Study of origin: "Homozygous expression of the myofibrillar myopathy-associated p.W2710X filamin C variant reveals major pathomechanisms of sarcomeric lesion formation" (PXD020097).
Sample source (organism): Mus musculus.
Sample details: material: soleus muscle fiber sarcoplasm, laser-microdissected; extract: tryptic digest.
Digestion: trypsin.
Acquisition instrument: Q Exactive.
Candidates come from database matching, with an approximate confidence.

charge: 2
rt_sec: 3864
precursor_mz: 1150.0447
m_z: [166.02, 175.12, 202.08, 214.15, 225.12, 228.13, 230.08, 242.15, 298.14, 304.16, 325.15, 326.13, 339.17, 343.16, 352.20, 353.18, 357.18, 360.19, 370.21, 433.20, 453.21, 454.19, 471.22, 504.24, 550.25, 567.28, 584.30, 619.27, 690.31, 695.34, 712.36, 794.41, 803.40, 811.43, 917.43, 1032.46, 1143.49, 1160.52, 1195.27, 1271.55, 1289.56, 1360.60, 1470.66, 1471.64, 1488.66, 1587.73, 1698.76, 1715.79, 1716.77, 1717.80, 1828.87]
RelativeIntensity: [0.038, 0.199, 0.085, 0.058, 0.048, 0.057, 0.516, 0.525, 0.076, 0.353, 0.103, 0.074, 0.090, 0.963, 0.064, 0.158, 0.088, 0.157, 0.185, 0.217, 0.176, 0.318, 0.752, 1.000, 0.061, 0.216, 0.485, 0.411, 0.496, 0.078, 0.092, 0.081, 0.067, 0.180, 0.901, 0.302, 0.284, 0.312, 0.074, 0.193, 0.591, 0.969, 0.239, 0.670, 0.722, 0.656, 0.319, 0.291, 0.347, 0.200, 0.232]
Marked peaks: 175.12: y1+, 304.16: y2+, 433.20: y3+, 504.24: y4+, 619.27: y5+, 690.31: y6+, 803.40: y7+, 917.43: y8+, 1032.46: y9+, 1160.52: y10+, 1289.56: y11+, 1360.60: y12+, 1488.66: y13+, 1587.73: y14+, 1715.79: y15+, 1828.87: y16+, 230.08: b2+, 343.16: b3+, 471.22: b4+, 584.30: b5+, 712.36: b6+, 811.43: b7+, 1143.49: y10-NH3+, 1271.55: y11-H2O+, 1470.66: y13-H2O+, 1471.64: y13-NH3+, 1698.76: y15-NH3+, 325.15: b3-H2O+, 326.13: b3-NH3+, 453.21: b4-H2O+, 454.19: b4-NH3+, 567.28: b5-NH3+, 695.34: b6-NH3+, 794.41: b7-NH3+, 202.08: a2+, 214.15: internal-LQ-CO, 228.13: internal-QV, 242.15: internal-LQ, 357.18: internal-DLQ, 370.21: internal-QLQ
Matches:
1. NDLQLQVQAEQDNLADAEER	confident
Modifications: none
Calculated mass: 2298.0724 Da
Error: +1.1 ppm
Explained intensity: 92%
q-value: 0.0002
Protein match: Myosin-7 (Myh7, Q91Z83)
Organism: Mus musculus
Order taken from the database: N1-D2